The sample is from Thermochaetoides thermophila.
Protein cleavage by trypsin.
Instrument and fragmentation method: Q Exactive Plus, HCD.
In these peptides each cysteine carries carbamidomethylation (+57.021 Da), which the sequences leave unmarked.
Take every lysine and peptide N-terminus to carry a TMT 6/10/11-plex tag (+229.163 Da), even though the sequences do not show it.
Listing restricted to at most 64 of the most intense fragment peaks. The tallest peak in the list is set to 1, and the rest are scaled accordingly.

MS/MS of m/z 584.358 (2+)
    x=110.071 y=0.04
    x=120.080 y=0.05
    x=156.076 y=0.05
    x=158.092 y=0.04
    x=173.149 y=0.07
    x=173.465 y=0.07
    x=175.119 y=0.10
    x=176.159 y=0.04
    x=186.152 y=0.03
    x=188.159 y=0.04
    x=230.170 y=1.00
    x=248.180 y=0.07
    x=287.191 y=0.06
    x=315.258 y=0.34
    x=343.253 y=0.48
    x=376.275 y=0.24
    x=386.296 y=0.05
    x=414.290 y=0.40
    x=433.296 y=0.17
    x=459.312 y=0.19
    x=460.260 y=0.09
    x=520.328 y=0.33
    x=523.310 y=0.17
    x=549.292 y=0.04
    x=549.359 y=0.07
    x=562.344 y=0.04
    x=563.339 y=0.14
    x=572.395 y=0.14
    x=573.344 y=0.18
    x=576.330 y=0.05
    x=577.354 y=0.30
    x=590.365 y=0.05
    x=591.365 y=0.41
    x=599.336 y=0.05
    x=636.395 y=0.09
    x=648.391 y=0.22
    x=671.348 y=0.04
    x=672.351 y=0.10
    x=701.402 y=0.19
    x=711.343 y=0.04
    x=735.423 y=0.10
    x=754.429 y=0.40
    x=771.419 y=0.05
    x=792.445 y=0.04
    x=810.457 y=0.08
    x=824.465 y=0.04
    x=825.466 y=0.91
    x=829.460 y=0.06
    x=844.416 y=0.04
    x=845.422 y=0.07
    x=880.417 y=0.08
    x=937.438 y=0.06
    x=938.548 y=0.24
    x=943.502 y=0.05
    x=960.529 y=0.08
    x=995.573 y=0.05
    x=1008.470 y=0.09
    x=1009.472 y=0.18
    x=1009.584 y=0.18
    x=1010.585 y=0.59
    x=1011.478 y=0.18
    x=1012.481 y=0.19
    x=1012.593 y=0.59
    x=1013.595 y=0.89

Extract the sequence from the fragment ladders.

The 2+ precursor at m/z 584.358 corresponds to a neutral mass of 1166.701 Da.

The y-ion series, read from the C-terminus, with a start of 19.018 (water plus a proton):
y1 376.275: +357.257 = K(+229.16)
y2 433.296: +57.021 = G
y3 520.328: +87.032 = S
y4 591.365: +71.037 = A
y5 754.429: +163.064 = Y
y6 825.466: +71.037 = A
MH+ minus the last y ion: 342.24 = L/I with the terminal +229.16

b ions: N-terminus first, starting mass one proton (1.007):
b1 343.253: +342.246 = L/I with the terminal +229.16
b2 414.290: +71.037 = A
b3 577.354: +163.064 = Y
b4 648.391: +71.037 = A
b5 735.423: +87.032 = S
b6 792.445: +57.022 = G
(MH+ - H2O) less the final b ion: 357.25 = K(+229.16)

Match: IAYASGK, calculated mass 1166.707 Da. The ladders do not distinguish L from I.

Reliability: 99%
Peak identities:
ion	m/z
cleaved tag	230.170
y6	825.466
b1	343.253
y4	591.365
y5	754.429
b2	414.290
a1	315.258
y3	520.328
b3	577.354
y1	376.275
b4	648.391
y2	433.296
b5	735.423
a3	549.359
a2	386.296
b6	792.445